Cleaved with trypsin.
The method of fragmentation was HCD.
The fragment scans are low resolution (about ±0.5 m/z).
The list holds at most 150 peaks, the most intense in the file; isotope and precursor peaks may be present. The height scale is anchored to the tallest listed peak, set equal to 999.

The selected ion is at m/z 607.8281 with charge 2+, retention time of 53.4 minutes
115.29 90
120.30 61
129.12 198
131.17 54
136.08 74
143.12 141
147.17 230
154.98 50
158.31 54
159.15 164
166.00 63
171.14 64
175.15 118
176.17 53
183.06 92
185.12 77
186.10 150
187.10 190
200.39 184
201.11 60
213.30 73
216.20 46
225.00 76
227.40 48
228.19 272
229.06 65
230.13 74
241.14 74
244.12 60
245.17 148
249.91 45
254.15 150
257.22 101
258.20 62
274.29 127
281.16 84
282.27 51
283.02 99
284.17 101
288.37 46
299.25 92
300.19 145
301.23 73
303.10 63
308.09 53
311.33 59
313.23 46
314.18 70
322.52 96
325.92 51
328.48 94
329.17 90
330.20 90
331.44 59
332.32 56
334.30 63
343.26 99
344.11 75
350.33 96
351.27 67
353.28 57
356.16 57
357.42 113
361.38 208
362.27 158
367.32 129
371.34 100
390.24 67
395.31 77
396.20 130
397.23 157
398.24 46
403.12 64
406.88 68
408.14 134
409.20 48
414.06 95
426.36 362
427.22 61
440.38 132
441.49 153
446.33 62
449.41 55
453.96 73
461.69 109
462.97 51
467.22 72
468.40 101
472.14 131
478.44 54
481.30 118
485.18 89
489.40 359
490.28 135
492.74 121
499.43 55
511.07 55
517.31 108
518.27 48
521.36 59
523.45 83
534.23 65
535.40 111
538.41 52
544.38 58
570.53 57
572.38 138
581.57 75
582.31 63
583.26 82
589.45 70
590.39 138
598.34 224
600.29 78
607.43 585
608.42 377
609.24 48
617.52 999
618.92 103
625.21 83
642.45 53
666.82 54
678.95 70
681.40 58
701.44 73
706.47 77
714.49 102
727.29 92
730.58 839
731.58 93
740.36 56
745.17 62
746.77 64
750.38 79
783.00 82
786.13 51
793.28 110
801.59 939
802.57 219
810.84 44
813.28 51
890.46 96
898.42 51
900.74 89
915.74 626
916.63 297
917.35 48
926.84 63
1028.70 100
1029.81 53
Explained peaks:
175.15 → y1 +R
274.29 → y2 +V
361.38 → y3 +S
489.40 → y4 +Q
617.52 → y5 +Q
730.58 → y6 +L
801.59 → y7 +A
915.74 → y8 +N
1028.70 → y9 +L
187.10 → b2 +AD
300.19 → b3 +L
485.18 → b5 +NA
598.34 → b6 +L
396.20 → b4-H2O
397.23 → b4-NH3
468.40 → b5-NH3
159.15 → a2
398.24 → b4-NH3 M+1
490.28 → y4 M+1
731.58 → y6 M+1
802.57 → y7 M+1
916.63 → y8 M+1
1029.81 → y9 M+1
Peptide candidates: {"ADLNALQQSVR": "secure"}
Mods: none
Backbone bonds with an ion: 9 of 10
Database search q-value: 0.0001
From protein: Metal binding protein, putative (DR_B0007, Q9RZV4)
Protein's organism: Deinococcus radiodurans